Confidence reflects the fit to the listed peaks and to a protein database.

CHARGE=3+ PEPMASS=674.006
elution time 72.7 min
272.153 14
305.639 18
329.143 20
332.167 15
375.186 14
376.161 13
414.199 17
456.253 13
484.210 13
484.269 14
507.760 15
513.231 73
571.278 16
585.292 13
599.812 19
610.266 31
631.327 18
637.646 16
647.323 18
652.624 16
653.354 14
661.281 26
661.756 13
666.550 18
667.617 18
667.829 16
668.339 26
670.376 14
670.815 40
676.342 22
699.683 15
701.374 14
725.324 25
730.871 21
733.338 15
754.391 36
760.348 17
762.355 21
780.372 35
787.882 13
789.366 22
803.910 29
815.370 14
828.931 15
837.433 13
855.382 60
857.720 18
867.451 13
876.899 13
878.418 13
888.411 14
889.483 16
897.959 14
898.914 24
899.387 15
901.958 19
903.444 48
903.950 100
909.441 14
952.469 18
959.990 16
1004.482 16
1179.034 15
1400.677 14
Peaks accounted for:
329.143	y2
513.231	y4
903.444	y16^2
959.990	y17^2
754.391	b14^2
484.269	b5-H2O
670.376	b7-H2O
837.433	b16-H2O^2
668.339	p-NH3^3
903.950	y16^2 iso1
Interpretation: TLTSVSVFVDHHLAPSFY [60%]
Observed mass: 2018.996 Da

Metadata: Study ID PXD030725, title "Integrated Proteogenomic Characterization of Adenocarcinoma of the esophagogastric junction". Derived from Homo sapiens. Sample conditions: material: esophagogastric junction tissue. Proteins were cut into peptides with trypsin. Source instrument: autoflex.